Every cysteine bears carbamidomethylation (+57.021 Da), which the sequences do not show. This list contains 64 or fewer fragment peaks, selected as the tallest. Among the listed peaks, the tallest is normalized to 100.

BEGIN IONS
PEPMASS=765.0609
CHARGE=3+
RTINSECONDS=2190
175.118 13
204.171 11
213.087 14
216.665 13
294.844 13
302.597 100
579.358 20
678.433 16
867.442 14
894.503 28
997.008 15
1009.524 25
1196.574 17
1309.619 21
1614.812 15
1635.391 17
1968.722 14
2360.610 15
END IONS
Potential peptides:
  ETAIENKVVNGEDSEVLYKR, probability 90%
PTMs: none; Formula: C98H161N27O36; Monoisotopic mass: 2292.1598 Da; Cleavages seen: 6 of 19; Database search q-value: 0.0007; Source protein: Fatty acid synthase subunit alpha (ASPBRDRAFT_205359, A0A1L9UUG5); Residues: 935-954; Neutral mass: 2292.161 Da; Order not shown by the fragments: E1-V9, N10-E12, S14-E15, L17-K19
Matched peaks: 175.118 is y1 | 213.087 is b2-H2O | 579.358 is y4 | 678.433 is y5 | 867.442 is b8-H2O | 894.503 is y7 | 1009.524 is y8 | 1309.619 is y11

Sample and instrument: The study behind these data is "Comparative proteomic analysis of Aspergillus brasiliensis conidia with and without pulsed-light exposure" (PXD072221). The sample comes from Aspergillus brasiliensis CBS 101740. Sample conditions: strain: CBS 101740; material: conidia; treatment: untreated control; dose: 0 J/cm2. Proteins were proteolysed with trypsin. The instrument was Q Exactive HF.